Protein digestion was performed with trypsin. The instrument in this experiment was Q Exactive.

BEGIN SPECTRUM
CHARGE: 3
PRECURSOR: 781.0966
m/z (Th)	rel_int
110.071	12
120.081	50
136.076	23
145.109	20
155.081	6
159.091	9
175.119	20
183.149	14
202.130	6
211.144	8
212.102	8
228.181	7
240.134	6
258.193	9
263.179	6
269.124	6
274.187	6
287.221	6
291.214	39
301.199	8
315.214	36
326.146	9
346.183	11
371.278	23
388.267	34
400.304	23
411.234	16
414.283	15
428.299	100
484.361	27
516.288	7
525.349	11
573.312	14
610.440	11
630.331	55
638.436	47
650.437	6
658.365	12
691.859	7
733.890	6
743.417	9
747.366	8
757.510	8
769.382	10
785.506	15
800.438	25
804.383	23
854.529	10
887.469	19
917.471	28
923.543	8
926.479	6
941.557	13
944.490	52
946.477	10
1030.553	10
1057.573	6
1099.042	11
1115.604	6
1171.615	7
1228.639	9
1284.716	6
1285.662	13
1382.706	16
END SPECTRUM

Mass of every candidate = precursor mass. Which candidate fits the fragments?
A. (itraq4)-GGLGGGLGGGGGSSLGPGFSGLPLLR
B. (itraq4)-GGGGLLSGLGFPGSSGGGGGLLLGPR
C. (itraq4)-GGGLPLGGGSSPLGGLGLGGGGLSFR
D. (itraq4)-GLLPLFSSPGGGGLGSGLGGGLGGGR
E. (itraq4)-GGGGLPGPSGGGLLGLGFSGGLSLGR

D, (itraq4)-GLLPLFSSPGGGGLGSGLGGGLGGGR. How many b and y ions does each candidate match? 5 for A, 3 for B, 2 for C, 22 for D and 2 for E.

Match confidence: firm, 99%
Annotation: 120.081 imm(F) | 145.109 tag ion | 155.081 PG internal | 175.119 y1 | 183.149 LP-28 internal | 202.130 b1 | 211.144 LP internal | 212.102 PGG internal | 269.124 PGGG internal | 287.221 a2 | 315.214 b2 | 326.146 PGGGG internal | 346.183 y4 | 400.304 a3 | 428.299 b3 | 516.288 y6 | 525.349 b4 | 573.312 y7 | 610.440 a5 | 630.331 y8 | 638.436 b5 | 691.859 y18^2 | 743.417 y9 | 757.510 a6 | 785.506 b6 | 800.438 y10 | 854.529 b7-18 | 887.469 y11 | 926.479 y12-18 | 941.557 b8-18 | 944.490 y12 | 1057.573 y13 | 1171.615 y15 | 1228.639 y16 | 1284.716 b13 | 1285.662 y17 | 1382.706 y18